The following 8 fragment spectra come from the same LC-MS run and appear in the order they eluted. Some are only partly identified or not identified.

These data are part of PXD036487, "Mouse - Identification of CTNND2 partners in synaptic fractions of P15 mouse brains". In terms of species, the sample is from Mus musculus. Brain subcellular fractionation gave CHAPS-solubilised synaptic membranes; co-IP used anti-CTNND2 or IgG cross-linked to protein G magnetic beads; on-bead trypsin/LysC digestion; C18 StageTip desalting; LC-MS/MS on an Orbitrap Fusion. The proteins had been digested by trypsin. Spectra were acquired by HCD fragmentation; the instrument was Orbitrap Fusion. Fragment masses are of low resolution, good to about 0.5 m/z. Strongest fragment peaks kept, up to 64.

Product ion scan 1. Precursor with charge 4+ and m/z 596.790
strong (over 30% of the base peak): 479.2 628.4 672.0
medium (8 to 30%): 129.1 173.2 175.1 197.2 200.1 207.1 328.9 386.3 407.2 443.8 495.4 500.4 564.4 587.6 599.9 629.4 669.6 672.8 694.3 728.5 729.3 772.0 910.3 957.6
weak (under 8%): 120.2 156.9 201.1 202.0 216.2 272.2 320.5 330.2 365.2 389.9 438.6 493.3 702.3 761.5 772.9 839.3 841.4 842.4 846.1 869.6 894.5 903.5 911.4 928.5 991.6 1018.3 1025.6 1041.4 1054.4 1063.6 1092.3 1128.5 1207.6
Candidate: NLHQSNFSLSGAQIDDNNPRR selected as M+1 - probable
Calculated monoisotopic mass: 2382.1425 Da | Observed mass: 2383.131 Da (M+1 peak)
What each peak is:
imm(F)	120.2
y1	175.1
a2	200.1
y5++	328.9
b3	365.2
y6++	386.3
y7++	443.8
b4	493.3
y8++	500.4
y9++ or y15+++	564.4
y10++	599.9
y11++	628.4
y12++	672.0
b6	694.3
y13++	728.5
y14++	772.0
b7	841.4
b7 isotope	842.4
b8-H2O	910.3
b8	928.5
b9	1041.4
b10	1128.5

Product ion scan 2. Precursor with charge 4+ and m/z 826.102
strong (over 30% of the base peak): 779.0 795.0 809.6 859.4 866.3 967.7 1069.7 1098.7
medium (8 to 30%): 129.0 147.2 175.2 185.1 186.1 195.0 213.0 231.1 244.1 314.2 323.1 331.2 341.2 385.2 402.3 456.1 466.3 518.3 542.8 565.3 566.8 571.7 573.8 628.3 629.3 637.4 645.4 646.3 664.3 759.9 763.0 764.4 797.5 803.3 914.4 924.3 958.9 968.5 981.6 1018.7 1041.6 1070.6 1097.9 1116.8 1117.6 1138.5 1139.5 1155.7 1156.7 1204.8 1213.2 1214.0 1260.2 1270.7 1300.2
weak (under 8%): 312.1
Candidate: ETQDSGSGNDDGGFSEEWEAQRDSHLGPHR selected as M+1 - confident
Calculated monoisotopic mass: 3299.3736 Da | Observed mass: 3300.379 Da (M+1 peak)
What each peak is:
y1	175.2
b2	231.1
y2	312.1
a3	331.2
b3-H2O	341.2
y7++	402.3
y4	466.3
y11++	637.4
y13++	795.0
y7	803.3
y14++ or b9-NH3	859.4
y23+++	866.3
y25+++	914.4
y15++	924.3
y16++	967.7
y27+++	981.6
y18++	1069.7
y19++	1097.9
y20++	1155.7
y21++	1213.2

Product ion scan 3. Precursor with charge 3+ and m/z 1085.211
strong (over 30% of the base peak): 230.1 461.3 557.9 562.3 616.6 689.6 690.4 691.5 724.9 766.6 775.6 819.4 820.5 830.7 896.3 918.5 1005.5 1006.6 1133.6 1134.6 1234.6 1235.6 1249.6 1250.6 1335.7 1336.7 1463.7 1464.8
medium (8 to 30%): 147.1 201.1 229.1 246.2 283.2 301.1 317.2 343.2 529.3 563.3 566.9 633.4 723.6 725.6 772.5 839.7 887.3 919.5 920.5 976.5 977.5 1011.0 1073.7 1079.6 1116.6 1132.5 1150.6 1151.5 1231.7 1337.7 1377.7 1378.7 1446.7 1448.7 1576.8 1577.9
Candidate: DLTQAKN(+0.98)GFSSVQATQLQTTQSVEGATGSAVK - probable
Calculated monoisotopic mass: 3252.6110 Da | Observed mass: 3252.611 Da
What each peak is:
y1	147.1
a2	201.1
b2	229.1
y2	246.2
y3	317.2
y5	461.3
b5	529.3
y6	562.3
y6 isotope	563.3
y7	633.4
b13++	689.6
y8	690.4
y8 isotope	691.5
b14++	724.9
b7	772.5
b15++	775.6
y9	819.4
y9 isotope	820.5
b16-H2O++	830.7
b16++	839.7
b17-H2O++	887.3
b17++	896.3
y10	918.5
y10 isotope	919.5
b9	976.5
b9 isotope	977.5
y11	1005.5
y11 isotope	1006.6
p-H2O+++	1079.6
b11-H2O	1132.5
y12	1133.6
y12 isotope	1134.6
b11	1150.6
b11 isotope	1151.5
b12-H2O	1231.7
y13	1234.6
y13 isotope	1235.6
b12	1249.6
b12 isotope	1250.6
y14	1335.7
y14 isotope	1336.7
b13	1377.7
y15-NH3	1446.7
b14	1448.7
y15	1463.7
y15 isotope	1464.8
y16	1576.8
y16 isotope	1577.9

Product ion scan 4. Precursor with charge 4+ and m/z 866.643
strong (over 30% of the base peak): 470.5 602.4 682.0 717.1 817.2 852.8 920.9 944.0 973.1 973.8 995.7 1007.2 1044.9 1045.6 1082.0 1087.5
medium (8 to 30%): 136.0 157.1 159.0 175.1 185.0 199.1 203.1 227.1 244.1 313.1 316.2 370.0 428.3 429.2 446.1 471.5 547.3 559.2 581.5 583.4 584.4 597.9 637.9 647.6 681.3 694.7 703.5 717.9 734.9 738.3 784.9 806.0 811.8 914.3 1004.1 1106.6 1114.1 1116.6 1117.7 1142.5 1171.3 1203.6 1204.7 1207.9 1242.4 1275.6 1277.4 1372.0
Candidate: DSQDTSAEQSDHDDEVASLASASGGFGSKIPTPR selected as M+1 - confident
Calculated monoisotopic mass: 3461.5455 Da | Observed mass: 3462.543 Da (M+1 peak)
What each peak is:
y1-H2O	157.1
y1	175.1
b2-H2O	185.0
b2	203.1
b3-H2O	313.1
y8++ or b4-H2O	428.3
b4	446.1
y4	470.5
y4 isotope	471.5
b5	547.3
y5	583.4
y12++	602.4
y13++	637.9
y15++	717.1
y17++	817.2
y18++	852.8
y28+++	944.0
y29+++	973.1
y31+++	1044.9
y22++	1082.0
y32+++	1087.5
y11	1116.6
y11 isotope	1117.7
y12	1203.6
y12 isotope	1204.7
y24++	1207.9

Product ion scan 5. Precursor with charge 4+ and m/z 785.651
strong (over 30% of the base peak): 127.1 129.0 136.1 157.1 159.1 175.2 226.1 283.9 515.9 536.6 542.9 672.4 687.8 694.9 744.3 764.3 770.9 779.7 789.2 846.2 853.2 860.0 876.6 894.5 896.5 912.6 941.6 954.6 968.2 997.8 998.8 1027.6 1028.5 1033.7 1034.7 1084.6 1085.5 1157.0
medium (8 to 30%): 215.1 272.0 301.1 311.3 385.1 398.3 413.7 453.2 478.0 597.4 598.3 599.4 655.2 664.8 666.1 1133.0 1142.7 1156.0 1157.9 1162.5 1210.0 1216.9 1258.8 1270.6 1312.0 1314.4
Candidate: AGPLAGGVTTFVALYDYESRTETDLSFKK selected as M+3 - probable
Calculated monoisotopic mass: 3135.5764 Da | Observed mass: 3138.575 Da (M+3 peak)
What each peak is:
b2	129.0
imm(Y)	136.1
b3	226.1
y16+++	666.1
y14++	860.0
y15++	941.6
y16++ or b28+++	997.8
y17++	1033.7
b13	1142.7
y19++	1157.0

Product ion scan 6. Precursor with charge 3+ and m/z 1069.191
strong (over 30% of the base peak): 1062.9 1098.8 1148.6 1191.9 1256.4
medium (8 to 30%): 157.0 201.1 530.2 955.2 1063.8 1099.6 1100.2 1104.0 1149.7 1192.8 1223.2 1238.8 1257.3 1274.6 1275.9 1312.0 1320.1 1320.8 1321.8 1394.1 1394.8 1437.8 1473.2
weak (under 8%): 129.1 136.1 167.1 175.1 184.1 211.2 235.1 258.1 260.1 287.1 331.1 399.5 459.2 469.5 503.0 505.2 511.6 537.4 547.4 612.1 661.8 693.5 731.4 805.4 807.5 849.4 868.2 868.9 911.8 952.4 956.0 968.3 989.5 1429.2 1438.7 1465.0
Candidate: QMASFQESVGETSSQ(+0.98)SVVVAVDRIFTGSTR selected as M+1 - likely / QMASFQESVGETSSQSVVVAVDRIFTGSTR selected as M+2 - unlikely / QMASFQ(+0.98)ESVGETSSQSVVVAVDRIFTGSTR selected as M+1 - unlikely
Observed mass: 3204.551 Da (M+1 peak)
What each peak is under the best match:
y1-H2O	157.0
y1	175.1
b2	260.1
b3	331.1
y8++	469.5
b5-H2O	547.4
b6	693.5
b7-NH3	805.4
p-H2O+++	1062.9
y21++	1098.8
y22++	1148.6
y23++	1191.9
y24++	1256.4
y25-H2O++ or y25-NH3++	1312.0
y25++	1320.8
y26++	1394.1
y27++	1437.8
y28++	1473.2

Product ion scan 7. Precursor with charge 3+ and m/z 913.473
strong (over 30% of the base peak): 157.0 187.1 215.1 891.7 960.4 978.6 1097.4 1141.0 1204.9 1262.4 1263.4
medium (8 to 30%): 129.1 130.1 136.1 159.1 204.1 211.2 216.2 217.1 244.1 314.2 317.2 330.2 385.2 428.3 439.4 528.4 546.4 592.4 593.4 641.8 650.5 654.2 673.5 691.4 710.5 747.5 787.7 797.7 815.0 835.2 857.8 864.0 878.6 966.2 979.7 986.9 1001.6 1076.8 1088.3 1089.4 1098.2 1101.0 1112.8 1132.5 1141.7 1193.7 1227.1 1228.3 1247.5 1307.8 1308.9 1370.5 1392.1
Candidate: TLDQSPELRSTAMDTLSSLVFQLGK selected as M+1 - confident
Calculated monoisotopic mass: 2736.4004 Da | Observed mass: 2737.397 Da (M+1 peak)
What each peak is:
y1-H2O	129.1
y3++	159.1
a2 or y2-NH3	187.1
y2	204.1
b2	215.1
y3	317.2
b3	330.2
y10++	546.4
y5	592.4
b12++	650.5
y6-H2O	673.5
y6	691.4
b15-H2O++	815.0
y8	891.7
y9	978.6
y9 isotope	979.7
y20++	1097.4
y21++	1141.0
y22++	1204.9
y23++	1262.4
y12	1307.8

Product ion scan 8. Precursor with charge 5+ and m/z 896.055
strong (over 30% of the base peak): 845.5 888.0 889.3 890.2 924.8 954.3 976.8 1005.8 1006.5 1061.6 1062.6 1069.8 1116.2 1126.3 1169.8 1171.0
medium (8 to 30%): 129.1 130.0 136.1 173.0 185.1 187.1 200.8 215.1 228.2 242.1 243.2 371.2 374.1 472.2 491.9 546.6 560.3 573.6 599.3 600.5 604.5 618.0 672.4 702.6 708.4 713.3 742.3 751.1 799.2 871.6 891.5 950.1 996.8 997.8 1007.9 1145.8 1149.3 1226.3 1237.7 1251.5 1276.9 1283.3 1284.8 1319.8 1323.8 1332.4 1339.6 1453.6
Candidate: QYLSNLELEMDEESLQTLSLQCEPATSTLPKNPGDKKPVK selected as M+2 - probable
Calculated monoisotopic mass: 4473.2295 Da | Observed mass: 4475.239 Da (M+2 peak)
What each peak is:
y1-H2O	129.1
imm(Y)	136.1
y2-H2O	228.2
y9++	491.9
y5	599.3
y11++	604.5
y18++	954.3
y19++	1005.8
y20++	1069.8
y21++	1126.3
y22++	1169.8
y23++	1226.3
y24++	1276.9
b22++	1284.8